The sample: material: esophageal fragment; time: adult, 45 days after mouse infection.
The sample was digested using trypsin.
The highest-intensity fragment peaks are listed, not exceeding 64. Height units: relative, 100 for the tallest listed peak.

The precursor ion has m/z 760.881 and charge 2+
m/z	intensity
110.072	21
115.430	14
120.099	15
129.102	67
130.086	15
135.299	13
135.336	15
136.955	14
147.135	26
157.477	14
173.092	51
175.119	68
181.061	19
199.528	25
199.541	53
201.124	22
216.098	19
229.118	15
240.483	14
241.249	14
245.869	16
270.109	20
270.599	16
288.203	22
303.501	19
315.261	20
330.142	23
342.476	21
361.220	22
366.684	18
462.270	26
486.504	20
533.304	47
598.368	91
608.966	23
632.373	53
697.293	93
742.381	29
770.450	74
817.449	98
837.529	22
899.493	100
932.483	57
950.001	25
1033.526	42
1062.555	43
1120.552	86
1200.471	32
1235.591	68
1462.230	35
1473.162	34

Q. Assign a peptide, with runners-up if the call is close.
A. ATLDSTDGQVATVSR 99%

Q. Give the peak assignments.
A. 173.092: b(2) | 175.119: y(1) | 361.220: y(3) | 462.270: y(4) | 533.304: y(5) | 632.373: y(6) | 817.449: y(8) | 932.483: y(9) | 1033.526: y(10) | 1120.552: y(11) | 1235.591: y(12)

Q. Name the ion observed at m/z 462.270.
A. The peak at m/z 462.270 is the ion y(4), which here means the last 4 residues (TVSR), charge 1+.

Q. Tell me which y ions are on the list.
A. y1, y3, y4, y5, y6, y8, y9, y10, y11 and y12.

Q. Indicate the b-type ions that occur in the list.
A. b2.